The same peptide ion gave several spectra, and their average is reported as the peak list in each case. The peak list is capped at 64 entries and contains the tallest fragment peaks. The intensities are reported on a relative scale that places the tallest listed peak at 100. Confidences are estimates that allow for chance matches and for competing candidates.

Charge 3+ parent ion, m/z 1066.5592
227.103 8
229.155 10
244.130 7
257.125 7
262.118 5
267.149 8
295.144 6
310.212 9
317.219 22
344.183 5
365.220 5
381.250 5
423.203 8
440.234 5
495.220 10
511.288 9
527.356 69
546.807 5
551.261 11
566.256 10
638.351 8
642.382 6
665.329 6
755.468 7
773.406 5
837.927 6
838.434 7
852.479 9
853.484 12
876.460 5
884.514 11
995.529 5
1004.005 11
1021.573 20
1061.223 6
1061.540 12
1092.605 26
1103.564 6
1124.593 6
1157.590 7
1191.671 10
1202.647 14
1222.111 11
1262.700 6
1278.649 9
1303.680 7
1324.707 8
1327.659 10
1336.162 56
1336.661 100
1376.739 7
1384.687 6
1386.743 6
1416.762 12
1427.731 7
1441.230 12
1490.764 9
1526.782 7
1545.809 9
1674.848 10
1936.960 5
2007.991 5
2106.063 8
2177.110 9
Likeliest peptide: FFQQPALRDVTIEEFNAVAHELDPIVAK
Certainty: 0.99
Elemental formula: C147H225N37O43
Intensity explained: 77%
Protein: Galactokinase (galK, P0A6T3)
Location: 236-263
Residues the ladder does not order: P5-D9, V10-T11, F15-N16, A27-K28
Ions assigned:
227.103 8 ?
229.155 10 ?
244.130 7 ?
257.125 7 internal-QQ
262.118 5 internal-FN
267.149 8 a2
295.144 6 b2
310.212 9 internal-PIV
317.219 22 y3
344.183 5 internal-TIE
365.220 5 ?
381.250 5 internal-PIVA
423.203 8 b3
440.234 5 ?
495.220 10 internal-HELD
511.288 9 y9^2
527.356 69 y5
546.807 5 y10^2
551.261 11 b4
566.256 10 ?
638.351 8 ?
642.382 6 y6
665.329 6 ?
755.468 7 y7
773.406 5 b13^2
837.927 6 b14^2
838.434 7 b14^2 isotope
852.479 9 ?
853.484 12 ?
876.460 5 ?
884.514 11 y8
995.529 5 ?
1004.005 11 b17^2
1021.573 20 y9
1061.223 6 ?
1061.540 12 ?
1092.605 26 y10
1103.564 6 b9
1124.593 6 ?
1157.590 7 b20^2
1191.671 10 y11
1202.647 14 ?
1222.111 11 b21^2
1262.700 6 y12
1278.649 9 b22^2
1303.680 7 b11
1324.707 8 ?
1327.659 10 b23-17^2
1336.162 56 b23^2
1336.661 100 b23^2 isotope
1376.739 7 ?
1384.687 6 b24^2
1386.743 6 ?
1416.762 12 b12
1427.731 7 ?
1441.230 12 b25^2
1490.764 9 b26^2
1526.782 7 ?
1545.809 9 b13
1674.848 10 b14
1936.960 5 ?
2007.991 5 ?
2106.063 8 b18
2177.110 9 b19

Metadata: Organism(s): Escherichia coli. Acquired with HCD fragmentation.